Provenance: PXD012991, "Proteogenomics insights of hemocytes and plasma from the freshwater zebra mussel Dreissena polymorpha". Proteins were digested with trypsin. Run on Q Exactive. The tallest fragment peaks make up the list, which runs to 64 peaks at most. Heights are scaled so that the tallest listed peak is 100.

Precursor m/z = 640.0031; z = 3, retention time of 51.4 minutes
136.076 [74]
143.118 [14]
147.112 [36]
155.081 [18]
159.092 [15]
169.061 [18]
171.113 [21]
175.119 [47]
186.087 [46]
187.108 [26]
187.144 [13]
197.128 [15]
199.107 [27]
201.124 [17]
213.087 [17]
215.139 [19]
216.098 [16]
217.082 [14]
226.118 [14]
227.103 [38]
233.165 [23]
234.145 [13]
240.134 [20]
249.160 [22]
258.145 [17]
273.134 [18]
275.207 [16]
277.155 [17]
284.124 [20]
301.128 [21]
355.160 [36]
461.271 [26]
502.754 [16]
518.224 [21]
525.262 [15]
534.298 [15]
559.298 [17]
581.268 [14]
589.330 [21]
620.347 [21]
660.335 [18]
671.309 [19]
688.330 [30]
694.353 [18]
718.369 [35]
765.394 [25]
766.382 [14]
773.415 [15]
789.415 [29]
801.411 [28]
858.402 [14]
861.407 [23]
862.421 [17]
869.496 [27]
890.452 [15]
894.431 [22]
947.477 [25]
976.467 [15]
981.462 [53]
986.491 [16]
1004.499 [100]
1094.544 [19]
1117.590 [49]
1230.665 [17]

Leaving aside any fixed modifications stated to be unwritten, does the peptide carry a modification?
No.

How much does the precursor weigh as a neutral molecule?
Neutral mass: 1916.987 Da; formula: (m/z − 1.00728) × 3.

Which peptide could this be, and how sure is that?
LGPEQYILGGTAEQGKEK
Match probability: 99%

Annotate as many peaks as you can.
147.112 y1 | 461.271 y4 | 589.330 y5 | 718.369 y6 | 789.415 y7 | 890.452 y8 | 947.477 y9 | 1004.499 y10 | 502.754 y10++ | 1117.590 y11 | 559.298 y11++ | 1230.665 y12 | 171.113 b2 | 525.262 b5 | 688.330 b6 | 801.411 b7 | 258.145 y2-H2O | 986.491 y10-H2O | 894.431 y17-NH3++ | 671.309 b6-NH3 | 143.118 a2 | 660.335 a6 | 773.415 a7 | 155.081 int GP | 186.087 int QG | 199.107 int PE-CO | 216.098 int GGT | 227.103 int PE | 249.160 int YI-CO | 277.155 int YI | 284.124 int GPE | 355.160 int PEQ | 518.224 int PEQY | 136.076 immonium Y

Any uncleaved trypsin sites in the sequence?
1 altogether: after K16.